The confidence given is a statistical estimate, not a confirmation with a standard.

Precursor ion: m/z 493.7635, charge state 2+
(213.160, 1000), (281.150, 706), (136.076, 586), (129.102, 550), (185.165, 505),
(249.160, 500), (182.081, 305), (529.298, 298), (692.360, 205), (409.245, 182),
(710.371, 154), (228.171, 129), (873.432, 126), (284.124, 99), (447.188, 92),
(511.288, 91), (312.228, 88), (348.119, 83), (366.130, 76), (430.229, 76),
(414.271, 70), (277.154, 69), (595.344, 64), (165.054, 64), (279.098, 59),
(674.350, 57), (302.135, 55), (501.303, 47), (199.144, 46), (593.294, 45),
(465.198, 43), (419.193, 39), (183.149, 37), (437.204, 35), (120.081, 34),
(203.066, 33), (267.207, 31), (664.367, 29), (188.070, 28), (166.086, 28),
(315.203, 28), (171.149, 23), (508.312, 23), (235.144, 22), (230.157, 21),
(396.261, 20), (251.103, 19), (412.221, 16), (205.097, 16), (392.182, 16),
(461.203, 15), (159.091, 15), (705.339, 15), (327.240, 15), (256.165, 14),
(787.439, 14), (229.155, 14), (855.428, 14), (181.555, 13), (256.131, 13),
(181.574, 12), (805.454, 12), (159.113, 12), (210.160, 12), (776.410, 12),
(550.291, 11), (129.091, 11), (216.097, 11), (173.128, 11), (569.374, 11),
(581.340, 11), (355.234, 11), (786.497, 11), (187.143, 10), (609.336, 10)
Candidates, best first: {"IYDSVKVY": "confident, 99%"}
Chemical formula: C47H71N9O14; Matched intensity: 52%; Backbone bonds with an ion: 7 of 7; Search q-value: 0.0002; Source protein: Solute carrier family 25 member 3 (SLC25A3, Q00325); Species: Homo sapiens; Order not shown by the fragments: none
Annotation: 136.076 [Imm-Y]; 182.081 [y1]; 203.066 [internal DS]; 228.171 [internal VK]; 249.160 [a2]; 251.103 [internal YD-28]; 277.154 [b2]; 279.098 [internal YD]; 281.150 [y2]; 284.124 [internal DSV-18]; 302.135 [internal DSV]; 315.203 [internal SVK]; 327.240 [internal VKV]; 348.119 [internal YDS-18]; 366.130 [internal YDS]; 392.182 [b3]; 409.245 [y3]; 414.271 [internal SVKV]; 430.229 [internal DSVK]; 461.203 [b4-18]; 465.198 [internal YDSV]; 508.312 [y4]; 595.344 [y5]; 692.360 [y6-18]; 710.371 [y6]; 787.439 [b7-18]; 855.428 [y7-18]; 873.432 [y7]

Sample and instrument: Sample: Homo sapiens. Sarkosyl-insoluble, pronase-treated TDP-43 filaments dissolved in HFIP, reduced, alkylated, chymotrypsin-digested, STAGE-tip fractionated; nanoLC C18 (HSS T3) on Orbitrap Eclipse, DDA HCD MS2. Digestion of the proteins employed chymotrypsin. Fragment spectra were generated by HCD and measured on Orbitrap Eclipse.